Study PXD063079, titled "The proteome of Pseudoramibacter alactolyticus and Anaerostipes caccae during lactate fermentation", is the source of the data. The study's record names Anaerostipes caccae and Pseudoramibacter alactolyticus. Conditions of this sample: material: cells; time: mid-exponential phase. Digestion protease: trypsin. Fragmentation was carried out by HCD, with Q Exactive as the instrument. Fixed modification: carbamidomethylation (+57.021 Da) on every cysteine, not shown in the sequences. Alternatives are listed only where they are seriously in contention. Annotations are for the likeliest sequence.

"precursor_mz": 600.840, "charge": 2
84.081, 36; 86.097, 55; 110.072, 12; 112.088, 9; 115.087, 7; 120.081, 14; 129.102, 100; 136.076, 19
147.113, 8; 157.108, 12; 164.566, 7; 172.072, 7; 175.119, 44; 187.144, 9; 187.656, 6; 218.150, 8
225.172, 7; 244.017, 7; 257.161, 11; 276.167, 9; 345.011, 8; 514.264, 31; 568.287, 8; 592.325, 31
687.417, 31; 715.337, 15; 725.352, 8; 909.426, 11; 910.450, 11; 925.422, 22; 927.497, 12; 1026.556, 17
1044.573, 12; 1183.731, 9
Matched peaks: 175.119 -> y1 +R; 687.417 -> y6; 1044.573 -> y9 +LED; 514.264 -> b4; 715.337 -> b6 +SN; 927.497 -> b8 +VI; 1026.556 -> b9 +V; 157.108 -> y1-H2O; 257.161 -> y2-NH3; 910.450 -> b8-NH3; 592.325 -> p-NH3++; 86.097 -> imm(L/I); 112.088 -> imm(R-NH3)
Putative IDs:
  RLEDSNVIVR: confident
Formula: C50H89N17O17 | Monoisotopic mass: 1199.6622 Da | Explained intensity: 48% | Backbone bonds with an ion: 5 of 9 | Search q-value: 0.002 | Source protein: phosphoenolpyruvate--glycerone phosphotransferase (dhaK, E6MJW8) | Organism: Pseudoramibacter alactolyticus | Order taken from the database: L2-D4, S5-N6, V7-I8